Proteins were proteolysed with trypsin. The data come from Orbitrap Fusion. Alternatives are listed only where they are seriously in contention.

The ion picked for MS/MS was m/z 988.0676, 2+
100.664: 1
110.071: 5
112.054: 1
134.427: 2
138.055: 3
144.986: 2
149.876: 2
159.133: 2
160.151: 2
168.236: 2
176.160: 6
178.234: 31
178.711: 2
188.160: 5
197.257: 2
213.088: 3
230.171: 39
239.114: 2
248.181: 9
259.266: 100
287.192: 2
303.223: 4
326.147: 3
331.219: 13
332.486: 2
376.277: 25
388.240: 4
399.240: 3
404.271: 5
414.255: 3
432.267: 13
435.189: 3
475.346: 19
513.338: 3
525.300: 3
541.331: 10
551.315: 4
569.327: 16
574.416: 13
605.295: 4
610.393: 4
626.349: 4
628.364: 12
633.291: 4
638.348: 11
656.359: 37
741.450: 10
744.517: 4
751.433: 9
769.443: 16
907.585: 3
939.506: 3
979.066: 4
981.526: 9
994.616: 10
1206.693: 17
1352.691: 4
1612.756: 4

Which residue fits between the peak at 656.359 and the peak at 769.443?
A residue mass of 113.084, that of leucine or isoleucine (L/I), matches the observed gap of 113.084.

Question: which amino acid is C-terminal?
K, lysine.

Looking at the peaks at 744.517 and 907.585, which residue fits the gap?
Gap 163.068: tyrosine (Y), residue mass 163.063.

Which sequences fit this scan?
(+229.16)-TTHSIPDSYGIVVK(+229.16)
Chance of being right: 99%

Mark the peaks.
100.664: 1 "?"
110.071: 5 "imm. H"
112.054: 1 "?"
134.427: 2 "?"
138.055: 3 "?"
144.986: 2 "?"
149.876: 2 "?"
159.133: 2 "?"
160.151: 2 "?"
168.236: 2 "?"
176.160: 6 "?"
178.234: 31 "?"
178.711: 2 "?"
188.160: 5 "?"
197.257: 2 "?"
213.088: 3 "int(PD)"
230.171: 39 "whole tag"
239.114: 2 "int(TH)"
248.181: 9 "?"
259.266: 100 "?"
287.192: 2 "?"
303.223: 4 "a1"
326.147: 3 "int(THS)"
331.219: 13 "b1"
332.486: 2 "?"
376.277: 25 "y1"
388.240: 4 "?"
399.240: 3 "?"
404.271: 5 "a2"
414.255: 3 "b2-H2O"
432.267: 13 "b2"
435.189: 3 "?"
475.346: 19 "y2"
513.338: 3 "?"
525.300: 3 "?"
541.331: 10 "a3"
551.315: 4 "b3-H2O"
569.327: 16 "b3"
574.416: 13 "y3"
605.295: 4 "?"
610.393: 4 "?"
626.349: 4 "?"
628.364: 12 "a4"
633.291: 4 "int(PDSYGI)"
638.348: 11 "b4-H2O"
656.359: 37 "b4"
741.450: 10 "a5"
744.517: 4 "y5"
751.433: 9 "b5-H2O"
769.443: 16 "b5"
907.585: 3 "y6"
939.506: 3 "?"
979.066: 4 "parent-H2O++"
981.526: 9 "b7"
994.616: 10 "y7"
1206.693: 17 "y9"
1352.691: 4 "?"
1612.756: 4 "?"